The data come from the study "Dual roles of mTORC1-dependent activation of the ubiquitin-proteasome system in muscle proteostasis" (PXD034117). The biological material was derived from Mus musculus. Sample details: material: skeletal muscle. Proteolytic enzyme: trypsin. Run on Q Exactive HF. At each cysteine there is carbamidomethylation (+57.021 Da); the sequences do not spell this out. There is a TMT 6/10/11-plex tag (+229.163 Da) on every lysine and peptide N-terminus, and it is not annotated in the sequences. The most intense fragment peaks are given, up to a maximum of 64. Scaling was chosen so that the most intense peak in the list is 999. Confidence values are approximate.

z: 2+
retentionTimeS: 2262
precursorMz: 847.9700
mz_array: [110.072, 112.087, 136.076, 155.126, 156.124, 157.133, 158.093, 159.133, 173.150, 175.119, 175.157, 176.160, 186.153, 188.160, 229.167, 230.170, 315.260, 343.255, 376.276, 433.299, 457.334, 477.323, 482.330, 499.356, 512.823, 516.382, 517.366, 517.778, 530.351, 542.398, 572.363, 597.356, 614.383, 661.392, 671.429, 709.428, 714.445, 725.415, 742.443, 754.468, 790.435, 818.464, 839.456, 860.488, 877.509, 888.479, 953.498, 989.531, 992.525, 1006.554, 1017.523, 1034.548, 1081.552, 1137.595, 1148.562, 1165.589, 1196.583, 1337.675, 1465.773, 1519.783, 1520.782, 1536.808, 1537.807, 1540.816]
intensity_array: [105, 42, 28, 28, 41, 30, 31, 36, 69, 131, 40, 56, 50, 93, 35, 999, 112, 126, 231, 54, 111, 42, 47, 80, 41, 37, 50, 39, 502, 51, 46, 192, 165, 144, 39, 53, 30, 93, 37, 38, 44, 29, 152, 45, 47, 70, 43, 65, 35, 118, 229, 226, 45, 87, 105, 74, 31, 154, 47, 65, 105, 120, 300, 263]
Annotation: {"y1": 376.276, "y2": 433.299, "y3": 530.351, "y4": 661.392, "y5": 790.435, "y6": 953.498, "y7": 1081.552, "y8": 1196.583, "b1": 343.255, "b2": 499.356, "b3": 614.383, "b4": 742.443, "b6": 1034.548, "b6^2": 517.778, "b7": 1165.589, "b2-NH3": 482.330, "b3-NH3": 597.356, "b4-NH3": 725.415, "b5-NH3": 888.479, "b6-NH3": 1017.523, "b7-NH3": 1148.562, "a1": 315.260, "a4": 714.445, "a6": 1006.554, "a7": 1137.595, "prec-NH3^2": 839.456, "Imm-R-NH3": 112.087, "Imm-Y": 136.076, "tag ion": 230.170}
Top candidate: IRDQYEMPGK
Confidence in the match: 0.99
Molecular formula: C69[13C]8H125N17[15N]2O21S | Calculated monoisotopic mass: 1693.9227 Da | Error: +1.6 ppm | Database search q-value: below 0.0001 | Protein: Titin (Ttn, A2ASS6) | Taxon: Mus musculus | Observed mass: 1693.925 Da